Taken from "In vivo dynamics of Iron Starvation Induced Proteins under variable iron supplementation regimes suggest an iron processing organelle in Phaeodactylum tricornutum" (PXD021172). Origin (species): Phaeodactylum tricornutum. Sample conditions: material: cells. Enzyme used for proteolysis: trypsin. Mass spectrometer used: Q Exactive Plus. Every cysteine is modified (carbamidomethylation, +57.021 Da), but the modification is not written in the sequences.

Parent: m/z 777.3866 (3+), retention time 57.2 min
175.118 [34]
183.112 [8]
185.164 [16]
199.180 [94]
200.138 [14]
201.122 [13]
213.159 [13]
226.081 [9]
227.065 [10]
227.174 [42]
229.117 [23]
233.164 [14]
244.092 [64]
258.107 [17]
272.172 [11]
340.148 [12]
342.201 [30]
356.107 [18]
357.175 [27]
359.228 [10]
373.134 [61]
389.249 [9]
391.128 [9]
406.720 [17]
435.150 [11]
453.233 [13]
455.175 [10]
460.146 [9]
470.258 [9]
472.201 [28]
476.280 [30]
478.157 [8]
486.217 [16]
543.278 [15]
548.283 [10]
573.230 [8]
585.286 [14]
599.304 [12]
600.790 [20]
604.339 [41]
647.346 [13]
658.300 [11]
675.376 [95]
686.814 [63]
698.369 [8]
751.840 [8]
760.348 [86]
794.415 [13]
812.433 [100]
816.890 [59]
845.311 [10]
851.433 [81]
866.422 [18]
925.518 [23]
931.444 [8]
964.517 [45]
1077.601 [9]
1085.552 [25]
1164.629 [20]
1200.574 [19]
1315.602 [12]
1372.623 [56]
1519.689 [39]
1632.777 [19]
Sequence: LLDQEVLFGDDCLHAQSTIR
Match confidence: 99%
Modified residues: only the fixed ones; Calculated mass: 2329.1372 Da; Precursor mass error: +0.3 ppm; Share of listed intensity explained: 78%; Protein's organism: Phaeodactylum tricornutum; Order taken from the database: T18-I19
Ion assignments: 812.43 = y7 | 675.38 = y6 | 199.18 = a2 | 760.35 = y13^2 | 244.09 = internal-DQ | 686.81 = y12^2 | 373.13 = internal-DQE | 816.89 = y14^2 | 1372.62 = y12 | 227.17 = b2 | 604.34 = y5 | 1519.69 = y13 | 175.12 = y1 | 476.28 = y4 | 342.20 = b3 | 472.20 = internal-DQEV | 357.18 = internal-LDQ | 1085.55 = y9 | 229.12 = internal-LD | 925.52 = y8 | 600.79 = y10^2 | 1200.57 = y10 | 1632.78 = y14 | 866.42 = y15^2 | 406.72 = y7^2 | 258.11 = internal-QE | 486.22 = internal-LDQE | 185.16 = internal-VL-CO | 543.28 = y9^2 | 213.16 = internal-VL | 201.12 = internal-LD-CO | 453.23 = b4-NH3 | 599.30 = b5 | 1315.60 = y11 | 658.30 = y11^2 | 435.15 = internal-FGDD | 470.26 = b4 | 389.25 = y3 | 751.84 = y13-NH3^2 | 698.37 = b6